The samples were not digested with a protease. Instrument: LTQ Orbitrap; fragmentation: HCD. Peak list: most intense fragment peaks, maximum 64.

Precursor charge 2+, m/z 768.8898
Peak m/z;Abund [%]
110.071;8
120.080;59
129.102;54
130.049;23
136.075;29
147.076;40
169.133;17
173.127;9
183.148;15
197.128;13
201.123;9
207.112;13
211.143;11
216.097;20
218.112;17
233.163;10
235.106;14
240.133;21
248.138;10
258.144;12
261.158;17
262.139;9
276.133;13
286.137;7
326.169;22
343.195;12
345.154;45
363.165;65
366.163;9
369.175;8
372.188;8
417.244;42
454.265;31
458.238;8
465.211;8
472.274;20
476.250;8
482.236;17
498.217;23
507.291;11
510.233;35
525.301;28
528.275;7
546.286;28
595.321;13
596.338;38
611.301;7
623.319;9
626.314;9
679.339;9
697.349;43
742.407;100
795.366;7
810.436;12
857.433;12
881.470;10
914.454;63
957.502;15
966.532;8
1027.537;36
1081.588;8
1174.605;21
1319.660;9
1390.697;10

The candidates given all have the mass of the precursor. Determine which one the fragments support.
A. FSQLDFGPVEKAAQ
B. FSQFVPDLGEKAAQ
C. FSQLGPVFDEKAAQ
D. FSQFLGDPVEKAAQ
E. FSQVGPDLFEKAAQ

D fits best. Looking at matched b and y ions, we get 12 for A, 11 for B, 10 for C, 16 for D and 9 for E.

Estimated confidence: 99%
Annotated peaks: 120.080 (imm F) | 130.049 (y1-NH3) | 147.076 (y1) | 169.133 (int PV-CO) | 197.128 (int PV) | 207.112 (a2) | 216.097 (int SQ) | 218.112 (y2) | 233.163 (int FL-CO) | 235.106 (b2) | 240.133 (int EK-H2O) | 248.138 (int QF-CO) | 258.144 (int EK) | 261.158 (int FL) | 276.133 (int QF) | 286.137 (int LGD) | 326.169 (int PVE) | 345.154 (b3-H2O) | 363.165 (b3) | 369.175 (int GDPV) | 417.244 (y4) | 454.265 (int PVEK) | 476.250 (int SQFL) | 482.236 (a4) | 510.233 (b4) | 525.301 (int PVEKA) | 528.275 (y5-H2O) | 546.286 (y5) | 595.321 (a5) | 596.338 (int PVEKAA) | 623.319 (b5) | 742.407 (y7) | 795.366 (b7) | 857.433 (y8) | 914.454 (y9) | 1027.537 (y10) | 1174.605 (y11) | 1319.660 (b12) | 1390.697 (b13)